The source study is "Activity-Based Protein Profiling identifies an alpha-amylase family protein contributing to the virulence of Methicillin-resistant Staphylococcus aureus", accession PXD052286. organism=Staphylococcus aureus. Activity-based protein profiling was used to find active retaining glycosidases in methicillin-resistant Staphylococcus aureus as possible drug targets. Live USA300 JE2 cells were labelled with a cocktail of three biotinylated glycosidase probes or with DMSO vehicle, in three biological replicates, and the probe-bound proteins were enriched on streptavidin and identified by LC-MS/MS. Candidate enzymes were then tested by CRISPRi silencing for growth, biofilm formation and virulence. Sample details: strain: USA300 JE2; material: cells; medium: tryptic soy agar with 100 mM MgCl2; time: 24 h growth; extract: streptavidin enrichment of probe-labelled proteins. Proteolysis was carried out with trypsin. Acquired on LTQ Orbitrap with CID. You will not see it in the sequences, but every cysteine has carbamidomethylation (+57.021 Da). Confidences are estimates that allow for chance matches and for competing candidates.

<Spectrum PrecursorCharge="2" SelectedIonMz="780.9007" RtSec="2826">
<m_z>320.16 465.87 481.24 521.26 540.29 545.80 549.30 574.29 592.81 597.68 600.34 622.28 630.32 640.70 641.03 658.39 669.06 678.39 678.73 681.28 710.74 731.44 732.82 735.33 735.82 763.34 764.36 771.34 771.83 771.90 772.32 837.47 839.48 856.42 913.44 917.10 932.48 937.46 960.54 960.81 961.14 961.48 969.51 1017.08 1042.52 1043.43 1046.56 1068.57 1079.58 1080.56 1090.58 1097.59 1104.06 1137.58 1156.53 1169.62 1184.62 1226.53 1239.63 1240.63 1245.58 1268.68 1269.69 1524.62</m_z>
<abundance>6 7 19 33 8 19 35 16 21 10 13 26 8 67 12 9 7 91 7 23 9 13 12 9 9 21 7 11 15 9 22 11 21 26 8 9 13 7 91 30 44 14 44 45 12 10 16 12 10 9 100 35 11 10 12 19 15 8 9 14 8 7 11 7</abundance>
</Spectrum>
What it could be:
* EYVTVIDFIGNYK (probable, 90%)
Modified residues: none | Chemical formula: C74H109N15O22 | Theoretical neutral mass: 1559.7872 Da | Precursor error: -0.2 ppm | Share of listed intensity explained: 14% | Backbone bonds with an ion: 7 of 12 | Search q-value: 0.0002 | Measured neutral mass: 1559.787 Da | Residues whose order the peaks leave open: E1-Y2, D7-I9, N11-K13
Peak annotations: {"y4": 481.24, "b5-H2O": 574.29, "p-H2O++": 771.90, "y7": 856.42, "y8": 969.51, "y9": 1068.57, "b9": 1080.56, "b10": 1137.58, "y10": 1169.62, "y11": 1268.68}